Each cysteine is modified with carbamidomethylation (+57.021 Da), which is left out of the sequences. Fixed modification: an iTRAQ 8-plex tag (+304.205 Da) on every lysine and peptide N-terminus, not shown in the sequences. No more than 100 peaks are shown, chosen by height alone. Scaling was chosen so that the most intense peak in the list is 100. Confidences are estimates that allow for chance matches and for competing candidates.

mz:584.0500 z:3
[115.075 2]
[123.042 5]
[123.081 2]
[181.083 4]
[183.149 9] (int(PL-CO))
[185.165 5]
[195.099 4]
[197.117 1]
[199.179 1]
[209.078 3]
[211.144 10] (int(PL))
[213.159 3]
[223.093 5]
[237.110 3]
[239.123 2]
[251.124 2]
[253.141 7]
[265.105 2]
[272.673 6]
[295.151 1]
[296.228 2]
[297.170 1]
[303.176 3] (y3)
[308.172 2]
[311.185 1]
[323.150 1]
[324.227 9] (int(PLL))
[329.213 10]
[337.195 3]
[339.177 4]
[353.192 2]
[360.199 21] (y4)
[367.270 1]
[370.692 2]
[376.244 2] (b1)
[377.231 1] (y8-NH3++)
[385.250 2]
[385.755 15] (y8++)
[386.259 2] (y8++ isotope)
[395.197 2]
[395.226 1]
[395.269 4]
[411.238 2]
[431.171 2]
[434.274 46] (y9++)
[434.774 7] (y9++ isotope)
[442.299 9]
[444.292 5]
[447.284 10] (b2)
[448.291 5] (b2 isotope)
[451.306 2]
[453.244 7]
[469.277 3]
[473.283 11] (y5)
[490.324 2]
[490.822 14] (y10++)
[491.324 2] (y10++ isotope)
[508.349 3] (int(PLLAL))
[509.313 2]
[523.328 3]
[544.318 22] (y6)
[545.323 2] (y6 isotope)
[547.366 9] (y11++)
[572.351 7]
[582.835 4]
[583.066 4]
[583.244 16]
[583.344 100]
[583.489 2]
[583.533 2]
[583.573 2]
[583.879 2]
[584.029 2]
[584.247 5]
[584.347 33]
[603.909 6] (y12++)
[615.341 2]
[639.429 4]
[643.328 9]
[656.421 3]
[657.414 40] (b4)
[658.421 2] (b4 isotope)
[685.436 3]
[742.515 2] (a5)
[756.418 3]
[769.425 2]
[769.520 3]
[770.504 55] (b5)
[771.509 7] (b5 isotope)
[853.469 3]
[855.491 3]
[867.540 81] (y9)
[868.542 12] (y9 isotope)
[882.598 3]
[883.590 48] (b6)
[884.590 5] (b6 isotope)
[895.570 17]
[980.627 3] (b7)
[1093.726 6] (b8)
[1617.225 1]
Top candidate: AAPLLLPLLALGAGR
Certainty: 0.99
PTMs: only the fixed ones
Chemical formula: C75[13C]7H144N21[15N]O19
Error: +5.6 ppm
Source protein: Uncharacterized protein (PTTT1_LOCUS9473, A0A8J9SXT2)
Measured neutral mass: 1749.128 Da

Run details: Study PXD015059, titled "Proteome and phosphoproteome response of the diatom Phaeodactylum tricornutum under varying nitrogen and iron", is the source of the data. Source organism: Phaeodactylum tricornutum. The digesting enzyme was trypsin. Source instrument: LTQ Orbitrap Velos.